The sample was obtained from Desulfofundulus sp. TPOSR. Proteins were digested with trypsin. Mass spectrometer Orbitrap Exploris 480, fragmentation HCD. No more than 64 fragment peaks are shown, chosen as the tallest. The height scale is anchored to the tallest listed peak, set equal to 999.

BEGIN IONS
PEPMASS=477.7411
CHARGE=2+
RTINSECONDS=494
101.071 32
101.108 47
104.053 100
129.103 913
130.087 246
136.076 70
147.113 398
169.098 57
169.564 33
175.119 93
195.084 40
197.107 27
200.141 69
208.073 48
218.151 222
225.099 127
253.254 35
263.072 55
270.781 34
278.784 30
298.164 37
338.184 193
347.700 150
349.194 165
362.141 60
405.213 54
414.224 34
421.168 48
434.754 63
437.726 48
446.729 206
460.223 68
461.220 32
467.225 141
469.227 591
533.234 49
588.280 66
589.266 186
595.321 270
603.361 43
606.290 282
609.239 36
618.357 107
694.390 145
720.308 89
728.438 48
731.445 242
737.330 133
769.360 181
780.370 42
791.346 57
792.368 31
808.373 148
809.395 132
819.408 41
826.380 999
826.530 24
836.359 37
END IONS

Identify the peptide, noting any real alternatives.
1) KGYQEMAK | 99%

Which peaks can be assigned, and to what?
826.380 y7, 129.103 y1-H2O, 469.227 precursor-NH3++, 147.113 y1, 606.290 b5, 130.087 y1-NH3, 218.151 y2, 589.266 b5-NH3, 769.360 y6, 349.194 y3, 808.373 b7, 737.330 b6, 104.053 imm M, 720.308 b6-NH3, 136.076 imm Y, 200.141 y2-H2O, 460.223 b4-NH3, 588.280 b5-H2O, 169.098 b2-NH3, 791.346 b7-NH3, 101.108 a1, 780.370 a7, 101.071 imm Q

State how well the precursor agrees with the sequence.
That is an error of +3.8 ppm, since the calculated m/z is 477.7393.

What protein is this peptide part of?
Transcriptional regulator, CopG family (SAMN02745219_02642, A0A1M6JLG6, Desulfofundulus thermosubterraneus), residues 56 to 63.

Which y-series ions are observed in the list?
y1, y2, y3, y6 and y7.